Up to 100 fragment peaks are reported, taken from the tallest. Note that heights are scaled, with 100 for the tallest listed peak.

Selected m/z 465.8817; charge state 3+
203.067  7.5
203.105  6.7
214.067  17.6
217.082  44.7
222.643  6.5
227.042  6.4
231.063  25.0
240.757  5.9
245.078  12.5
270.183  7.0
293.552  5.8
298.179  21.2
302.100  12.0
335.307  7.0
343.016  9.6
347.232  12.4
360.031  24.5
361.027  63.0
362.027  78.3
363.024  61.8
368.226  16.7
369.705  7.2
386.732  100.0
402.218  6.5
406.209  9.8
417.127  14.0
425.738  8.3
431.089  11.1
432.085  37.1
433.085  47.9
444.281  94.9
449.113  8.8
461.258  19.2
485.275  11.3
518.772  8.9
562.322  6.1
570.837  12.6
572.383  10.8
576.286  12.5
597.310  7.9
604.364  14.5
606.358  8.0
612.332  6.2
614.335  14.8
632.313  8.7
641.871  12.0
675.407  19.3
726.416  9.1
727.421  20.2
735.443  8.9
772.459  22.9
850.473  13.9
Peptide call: DEDDADYKPK(lac)K
Est. probability: 0.90
Alternatives: none
Precursor mass error: +2.2 ppm
Share of listed intensity explained: 28%
Peak annotations: y2 = 347.232, y3 = 444.281, y3++ = 222.643, y4 = 572.383, y5 = 735.443, y5++ = 368.226, y6 = 850.473, y6++ = 425.738, y7++ = 461.258, y8++ = 518.772, y9++ = 576.286, b2 = 245.078, a2 = 217.082, int DDA = 302.100, int DDAD = 417.127

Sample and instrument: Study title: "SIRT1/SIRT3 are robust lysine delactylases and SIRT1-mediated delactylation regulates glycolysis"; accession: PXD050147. The analysed material came from Homo sapiens. Sample conditions: strain: HepG2; material: cells; health: hepatoblastoma; genotype: wild type; extract: lysine lactylation peptide enrichment (pan anti-Kla). The peptides come from proteins digested with trypsin. Acquisition details: instrument Q Exactive HF, fragmentation HCD.